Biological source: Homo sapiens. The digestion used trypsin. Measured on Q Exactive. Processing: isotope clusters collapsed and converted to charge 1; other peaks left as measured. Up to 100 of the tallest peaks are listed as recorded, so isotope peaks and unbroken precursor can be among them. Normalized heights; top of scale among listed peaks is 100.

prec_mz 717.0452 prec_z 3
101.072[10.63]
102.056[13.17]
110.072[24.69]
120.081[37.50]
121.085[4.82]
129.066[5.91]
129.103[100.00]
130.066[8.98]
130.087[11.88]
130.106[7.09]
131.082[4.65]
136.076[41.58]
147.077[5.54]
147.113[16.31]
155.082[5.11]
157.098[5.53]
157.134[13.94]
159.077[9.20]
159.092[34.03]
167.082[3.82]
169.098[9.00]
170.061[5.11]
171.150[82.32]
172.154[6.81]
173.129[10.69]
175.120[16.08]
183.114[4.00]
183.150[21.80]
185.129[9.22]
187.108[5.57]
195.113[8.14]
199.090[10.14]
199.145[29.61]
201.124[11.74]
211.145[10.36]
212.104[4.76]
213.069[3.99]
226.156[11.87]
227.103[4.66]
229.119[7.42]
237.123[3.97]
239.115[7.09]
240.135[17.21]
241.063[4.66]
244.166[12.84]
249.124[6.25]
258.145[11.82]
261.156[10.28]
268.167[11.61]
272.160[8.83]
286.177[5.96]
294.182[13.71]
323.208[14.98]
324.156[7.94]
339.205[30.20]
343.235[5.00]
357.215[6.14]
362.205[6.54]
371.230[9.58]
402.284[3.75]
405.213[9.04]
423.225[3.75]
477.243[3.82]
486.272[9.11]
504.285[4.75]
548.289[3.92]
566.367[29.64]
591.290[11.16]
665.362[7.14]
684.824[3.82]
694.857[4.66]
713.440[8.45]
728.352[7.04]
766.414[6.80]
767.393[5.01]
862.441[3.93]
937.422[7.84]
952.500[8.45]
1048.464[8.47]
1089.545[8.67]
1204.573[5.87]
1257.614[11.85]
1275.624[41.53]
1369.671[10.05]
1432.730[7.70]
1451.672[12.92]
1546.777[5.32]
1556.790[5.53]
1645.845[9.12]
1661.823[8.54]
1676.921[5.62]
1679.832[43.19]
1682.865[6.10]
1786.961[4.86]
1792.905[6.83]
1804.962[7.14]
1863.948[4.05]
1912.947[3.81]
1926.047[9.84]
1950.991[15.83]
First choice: TLAM[Oxidation]NATTLDINLSQTLANK
Estimated confidence: probable
Modified residues: oxidation on M4
Elemental formula: C90H157N25O33S
Error: +1.9 ppm
Cleavages seen: 5 of 19
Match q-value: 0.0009
From protein: Glutamate receptor ionotropic, kainate 5 (GRIK5, Q16478)
Taxon: Homo sapiens
Assignments:
mz,ion
101.07,immonium Q
129.10,y1-18
130.09,y1-17
130.11,y1-18 isotope
131.08,y2(2+)
147.11,y1
261.16,y2
268.17,b3-18
286.18,b3
766.41,y14(2+)
1257.61,b12-18
1275.62,b12
1863.95,y17